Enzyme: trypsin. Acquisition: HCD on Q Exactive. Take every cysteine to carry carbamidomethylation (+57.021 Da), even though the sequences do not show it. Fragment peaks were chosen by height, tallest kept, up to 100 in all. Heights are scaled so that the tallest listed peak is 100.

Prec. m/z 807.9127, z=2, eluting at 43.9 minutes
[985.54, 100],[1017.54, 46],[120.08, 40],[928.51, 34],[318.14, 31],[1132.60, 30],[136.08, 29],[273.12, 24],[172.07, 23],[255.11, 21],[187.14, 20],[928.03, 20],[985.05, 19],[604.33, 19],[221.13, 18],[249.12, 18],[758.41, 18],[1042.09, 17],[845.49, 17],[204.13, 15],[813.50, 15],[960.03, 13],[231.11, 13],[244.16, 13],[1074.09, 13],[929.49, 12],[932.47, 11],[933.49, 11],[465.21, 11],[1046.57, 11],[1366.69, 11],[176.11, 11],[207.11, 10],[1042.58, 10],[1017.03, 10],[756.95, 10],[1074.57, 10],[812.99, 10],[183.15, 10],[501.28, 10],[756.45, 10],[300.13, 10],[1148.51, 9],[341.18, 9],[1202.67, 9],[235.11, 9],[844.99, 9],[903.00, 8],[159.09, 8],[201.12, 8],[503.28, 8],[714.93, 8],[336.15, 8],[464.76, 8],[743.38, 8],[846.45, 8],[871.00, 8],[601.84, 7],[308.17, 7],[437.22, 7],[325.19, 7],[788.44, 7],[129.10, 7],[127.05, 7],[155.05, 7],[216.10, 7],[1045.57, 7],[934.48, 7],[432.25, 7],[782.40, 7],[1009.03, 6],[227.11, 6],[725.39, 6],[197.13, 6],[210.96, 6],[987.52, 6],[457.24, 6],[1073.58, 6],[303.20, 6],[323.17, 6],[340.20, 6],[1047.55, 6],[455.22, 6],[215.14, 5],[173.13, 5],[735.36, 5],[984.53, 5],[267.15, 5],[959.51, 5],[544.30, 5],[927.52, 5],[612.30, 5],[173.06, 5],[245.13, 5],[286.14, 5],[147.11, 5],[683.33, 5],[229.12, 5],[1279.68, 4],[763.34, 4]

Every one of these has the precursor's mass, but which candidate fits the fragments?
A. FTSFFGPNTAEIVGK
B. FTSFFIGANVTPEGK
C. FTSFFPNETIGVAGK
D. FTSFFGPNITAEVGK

The answer is D, FTSFFGPNITAEVGK. The b and y ion matches total 11 for A, 9 for B, 8 for C and 14 for D.

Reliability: 99%
Ions assigned: 120.08 imm(F), 129.10 y1-H2O, 147.11 y1, 204.13 y2, 221.13 a2, 231.11 b2-H2O, 249.12 b2, 286.14 EVG internal, 303.20 y3, 318.14 b3-H2O, 325.19 PNI internal, 336.15 b3, 432.25 y4, 464.76 y9++, 503.28 y5, 604.33 y6, 928.51 y9, 985.54 y10, 1132.60 y11, 1279.68 y12, 1366.69 y13